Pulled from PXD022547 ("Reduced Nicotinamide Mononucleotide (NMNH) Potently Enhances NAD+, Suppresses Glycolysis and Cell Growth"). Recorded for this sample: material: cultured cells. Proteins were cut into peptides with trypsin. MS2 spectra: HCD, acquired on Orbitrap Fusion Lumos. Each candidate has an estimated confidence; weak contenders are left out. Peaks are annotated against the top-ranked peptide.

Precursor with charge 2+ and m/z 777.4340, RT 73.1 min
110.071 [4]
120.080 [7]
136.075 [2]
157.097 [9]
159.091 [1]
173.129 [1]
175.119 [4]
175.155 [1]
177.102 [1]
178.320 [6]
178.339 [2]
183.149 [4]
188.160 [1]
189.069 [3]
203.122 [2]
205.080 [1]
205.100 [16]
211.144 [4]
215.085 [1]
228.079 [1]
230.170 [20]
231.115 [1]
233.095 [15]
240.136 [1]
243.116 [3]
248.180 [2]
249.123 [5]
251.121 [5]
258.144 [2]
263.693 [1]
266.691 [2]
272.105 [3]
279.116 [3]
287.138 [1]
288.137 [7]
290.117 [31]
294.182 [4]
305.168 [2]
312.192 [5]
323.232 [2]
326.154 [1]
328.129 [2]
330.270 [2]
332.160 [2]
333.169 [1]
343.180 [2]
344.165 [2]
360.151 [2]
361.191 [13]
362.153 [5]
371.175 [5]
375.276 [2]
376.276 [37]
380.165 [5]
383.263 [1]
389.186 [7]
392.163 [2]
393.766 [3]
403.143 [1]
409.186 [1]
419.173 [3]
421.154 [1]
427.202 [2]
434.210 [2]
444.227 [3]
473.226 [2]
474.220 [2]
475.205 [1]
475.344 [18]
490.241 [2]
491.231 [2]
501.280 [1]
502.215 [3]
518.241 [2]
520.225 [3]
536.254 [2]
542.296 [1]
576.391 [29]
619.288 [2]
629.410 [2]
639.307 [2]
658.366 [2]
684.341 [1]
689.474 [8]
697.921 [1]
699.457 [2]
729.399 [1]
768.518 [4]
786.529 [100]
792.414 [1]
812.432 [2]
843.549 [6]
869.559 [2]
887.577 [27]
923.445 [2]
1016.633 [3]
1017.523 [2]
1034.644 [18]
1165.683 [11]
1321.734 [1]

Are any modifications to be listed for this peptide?
Yes, specifically a TMT 6/10/11-plex tag on K12.

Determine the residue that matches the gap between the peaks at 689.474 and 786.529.
The gap equals 97.055 and corresponds to proline (P), which has a residue mass of 97.053.

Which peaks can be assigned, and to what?
120.080,imm F
157.097,int. GV
183.149,int. PL-CO
189.069,int. MG
203.122,int. VM-CO
205.100,a(2)
211.144,int. PL
215.085,b(2)-H2O
230.170,whole tag
231.115,int. VM
233.095,b(2)
249.123,int. FT
251.121,int. MF-CO
272.105,b(3)-H2O
279.116,int. MF
288.137,int. MGV
290.117,b(3)
294.182,int. TPL-H2O
312.192,int. TPL
361.191,a(4)
362.153,int. MFT-H2O
371.175,b(4)-H2O
376.276,y(1)
380.165,int. MFT
389.186,b(4)
475.344,y(2)
502.215,b(5)-H2O
520.225,b(5)
576.391,y(3)
689.474,y(4)
768.518,y(5)-H2O
786.529,y(5)
869.559,y(6)-H2O
887.577,y(6)
1016.633,y(7)-H2O
1034.644,y(7)
1165.683,y(8)

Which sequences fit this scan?
TMGVMFTPLTVK[+229.1629]
Confidence: 99%
Close rivals: none close

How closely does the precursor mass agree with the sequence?
m/z (calc) = 777.4353; error = -1.6 ppm.

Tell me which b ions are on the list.
b2, b3, b4 and b5.

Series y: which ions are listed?
y1, y2, y3, y4, y5, y6, y7 and y8.